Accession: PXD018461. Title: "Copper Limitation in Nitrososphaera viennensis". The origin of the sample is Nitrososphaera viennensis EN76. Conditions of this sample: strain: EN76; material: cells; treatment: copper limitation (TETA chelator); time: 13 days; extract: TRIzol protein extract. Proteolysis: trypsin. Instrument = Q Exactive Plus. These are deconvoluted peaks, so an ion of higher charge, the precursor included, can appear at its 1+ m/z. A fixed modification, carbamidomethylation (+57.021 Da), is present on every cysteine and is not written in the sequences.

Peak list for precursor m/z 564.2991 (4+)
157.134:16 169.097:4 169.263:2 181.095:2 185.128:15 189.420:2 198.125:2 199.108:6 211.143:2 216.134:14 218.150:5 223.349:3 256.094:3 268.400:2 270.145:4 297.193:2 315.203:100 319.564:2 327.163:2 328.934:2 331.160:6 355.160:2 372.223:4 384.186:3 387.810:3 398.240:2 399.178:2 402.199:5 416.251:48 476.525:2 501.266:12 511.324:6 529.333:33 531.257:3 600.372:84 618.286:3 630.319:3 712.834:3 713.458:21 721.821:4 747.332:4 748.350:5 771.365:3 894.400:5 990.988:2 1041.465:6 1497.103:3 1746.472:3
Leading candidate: SKDWTEFFKDGTVLALTPAK
How sure: 99%
PTMs: none
Chemical formula: C105H160N24O31
Mass error: -0.4 ppm
Backbone bonds with an ion: 12 of 19
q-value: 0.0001
Protein: Putative glyoxalase/bleomycin resistance protein/dioxygenase (NVIE_003830, A0A060HGV2)
Protein positions: 63-82
Taxon: Nitrososphaera viennensis
Residues the ladder does not order: S1-K2, W4-T5, K9-V13, A19-K20
Peak annotations: y3 at 315.203, y6 at 600.372, y4 at 416.251, y5 at 529.333, y7 at 713.458, int. LA-28 at 157.134, int. LA at 185.128, b2 at 216.134, y5-18 at 511.324, b2-17 at 199.108, b3 at 331.160, b8 at 1041.465, int. KDGT at 402.199, b7 at 894.400, y2 at 218.150, b6 at 747.332, int. TPA at 270.145, int. PA at 169.097, b5 at 618.286, b13^2+ at 771.365, b12-18^2+ at 712.834, int. KDWT at 531.257, y4-18 at 398.240, y3-18 at 297.193, b2-18 at 198.125